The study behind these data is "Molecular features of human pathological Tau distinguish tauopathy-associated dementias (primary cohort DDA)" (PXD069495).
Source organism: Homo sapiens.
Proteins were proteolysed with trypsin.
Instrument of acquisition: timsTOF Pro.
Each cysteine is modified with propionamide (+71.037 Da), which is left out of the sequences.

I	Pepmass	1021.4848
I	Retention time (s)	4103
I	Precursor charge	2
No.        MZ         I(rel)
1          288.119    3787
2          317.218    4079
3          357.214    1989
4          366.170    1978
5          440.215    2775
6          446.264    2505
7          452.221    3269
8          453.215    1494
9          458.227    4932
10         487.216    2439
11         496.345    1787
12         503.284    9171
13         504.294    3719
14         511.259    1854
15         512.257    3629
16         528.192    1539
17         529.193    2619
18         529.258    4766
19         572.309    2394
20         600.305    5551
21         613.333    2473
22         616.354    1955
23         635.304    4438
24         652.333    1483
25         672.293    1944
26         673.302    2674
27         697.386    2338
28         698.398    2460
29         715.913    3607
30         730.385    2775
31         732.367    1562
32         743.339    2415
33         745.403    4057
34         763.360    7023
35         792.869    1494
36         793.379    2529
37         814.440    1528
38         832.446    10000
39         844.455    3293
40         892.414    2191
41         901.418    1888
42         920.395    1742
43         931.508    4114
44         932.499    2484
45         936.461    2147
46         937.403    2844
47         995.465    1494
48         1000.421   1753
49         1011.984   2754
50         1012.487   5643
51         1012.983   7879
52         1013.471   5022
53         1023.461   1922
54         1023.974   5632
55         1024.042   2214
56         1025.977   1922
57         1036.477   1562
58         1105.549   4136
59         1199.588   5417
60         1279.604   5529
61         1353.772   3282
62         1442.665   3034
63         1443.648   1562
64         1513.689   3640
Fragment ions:
288.12  int SEA
317.22  y3+
440.22  b4-H2O+
446.26  y4+
458.23  b4+
503.28  y5+
511.26  b5-H2O+
529.26  b5+
600.31  b6+
745.40  y7+
763.36  b7+
792.87  y14++
814.44  y8-H2O+
832.45  y8+
892.41  y16-NH3++
920.40  b8-NH3+
931.51  y9+
937.40  b8+
1012.49  p-H2O++
1012.98  p-NH3++
1105.55  y10+
1279.60  y11+
1442.67  y12+
1513.69  y13+
Match: LQSEAAYCCVSELGELGK 0.99
Mods: only the fixed ones; Elemental formula: C86H140N22O31S2; Calculated mass: 2040.9496 Da; Share of listed intensity explained: 50%; Bonds covered: 11 of 17; From protein: V-type proton ATPase 116 kDa subunit a 1 (ATP6V0A1, Q93050); Organism: Homo sapiens; Cleavage: one end was not made by the enzyme; Order not fixed by the main ion series: L1-E4, E12-L13, L16-K18